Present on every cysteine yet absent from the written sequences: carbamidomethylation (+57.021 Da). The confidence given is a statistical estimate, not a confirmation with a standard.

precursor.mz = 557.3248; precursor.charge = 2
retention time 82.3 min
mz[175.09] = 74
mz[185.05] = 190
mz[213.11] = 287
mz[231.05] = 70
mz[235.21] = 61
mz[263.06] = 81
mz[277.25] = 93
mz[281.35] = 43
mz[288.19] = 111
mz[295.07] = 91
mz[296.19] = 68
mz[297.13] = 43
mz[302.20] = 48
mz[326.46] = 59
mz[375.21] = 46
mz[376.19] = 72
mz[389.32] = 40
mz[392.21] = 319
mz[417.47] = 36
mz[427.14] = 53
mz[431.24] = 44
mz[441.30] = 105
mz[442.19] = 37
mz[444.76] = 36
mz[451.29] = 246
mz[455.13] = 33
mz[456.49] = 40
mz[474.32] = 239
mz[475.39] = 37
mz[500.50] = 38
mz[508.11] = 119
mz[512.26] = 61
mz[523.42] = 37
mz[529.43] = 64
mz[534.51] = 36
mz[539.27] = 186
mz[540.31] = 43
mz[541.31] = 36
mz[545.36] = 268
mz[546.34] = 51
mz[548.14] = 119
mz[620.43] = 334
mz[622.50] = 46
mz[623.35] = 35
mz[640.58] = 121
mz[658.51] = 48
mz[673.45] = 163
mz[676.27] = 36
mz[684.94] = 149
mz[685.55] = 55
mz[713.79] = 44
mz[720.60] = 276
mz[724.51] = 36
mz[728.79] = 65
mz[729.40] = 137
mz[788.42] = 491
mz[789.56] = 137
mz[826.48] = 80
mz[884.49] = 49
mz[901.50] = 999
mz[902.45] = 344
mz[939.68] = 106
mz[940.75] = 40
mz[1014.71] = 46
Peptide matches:
- VLLDQAWLR 99%
Modified residues: none | Calculated mass: 1112.6342 Da | Precursor error: +0.7 ppm | Cleavages seen: 8 of 8 | Taxon: Myxococcus xanthus | Observed mass: 1112.635 Da
Marked peaks:
mz[175.09] = 74 (y1)
mz[185.05] = 190 (a2)
mz[213.11] = 287 (b2)
mz[231.05] = 70 (n/a)
mz[235.21] = 61 (n/a)
mz[263.06] = 81 (n/a)
mz[277.25] = 93 (n/a)
mz[281.35] = 43 (n/a)
mz[288.19] = 111 (y2)
mz[295.07] = 91 (n/a)
mz[296.19] = 68 (n/a)
mz[297.13] = 43 (n/a)
mz[302.20] = 48 (n/a)
mz[326.46] = 59 (n/a)
mz[375.21] = 46 (n/a)
mz[376.19] = 72 (n/a)
mz[389.32] = 40 (n/a)
mz[392.21] = 319 (n/a)
mz[417.47] = 36 (n/a)
mz[427.14] = 53 (n/a)
mz[431.24] = 44 (n/a)
mz[441.30] = 105 (b4)
mz[442.19] = 37 (b4 13C)
mz[444.76] = 36 (n/a)
mz[451.29] = 246 (y7++)
mz[455.13] = 33 (n/a)
mz[456.49] = 40 (n/a)
mz[474.32] = 239 (y3)
mz[475.39] = 37 (y3 13C)
mz[500.50] = 38 (n/a)
mz[508.11] = 119 (y8++)
mz[512.26] = 61 (n/a)
mz[523.42] = 37 (n/a)
mz[529.43] = 64 (n/a)
mz[534.51] = 36 (n/a)
mz[539.27] = 186 (n/a)
mz[540.31] = 43 (n/a)
mz[541.31] = 36 (n/a)
mz[545.36] = 268 (y4)
mz[546.34] = 51 (y4 13C)
mz[548.14] = 119 (n/a)
mz[620.43] = 334 (n/a)
mz[622.50] = 46 (b6-H2O)
mz[623.35] = 35 (n/a)
mz[640.58] = 121 (n/a)
mz[658.51] = 48 (n/a)
mz[673.45] = 163 (y5)
mz[676.27] = 36 (n/a)
mz[684.94] = 149 (n/a)
mz[685.55] = 55 (n/a)
mz[713.79] = 44 (n/a)
mz[720.60] = 276 (n/a)
mz[724.51] = 36 (n/a)
mz[728.79] = 65 (n/a)
mz[729.40] = 137 (n/a)
mz[788.42] = 491 (y6)
mz[789.56] = 137 (y6 13C)
mz[826.48] = 80 (b7)
mz[884.49] = 49 (y7-NH3)
mz[901.50] = 999 (y7)
mz[902.45] = 344 (y7 13C)
mz[939.68] = 106 (b8)
mz[940.75] = 40 (b8 13C)
mz[1014.71] = 46 (y8)

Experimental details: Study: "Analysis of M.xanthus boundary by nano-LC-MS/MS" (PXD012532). The specimen is from Myxococcus xanthus DK 1622. Cleaved with trypsin. Mass spectrometer: LTQ Orbitrap Velos. Fragmentation method: CID. MS2 resolution: low (0.5 m/z tolerance).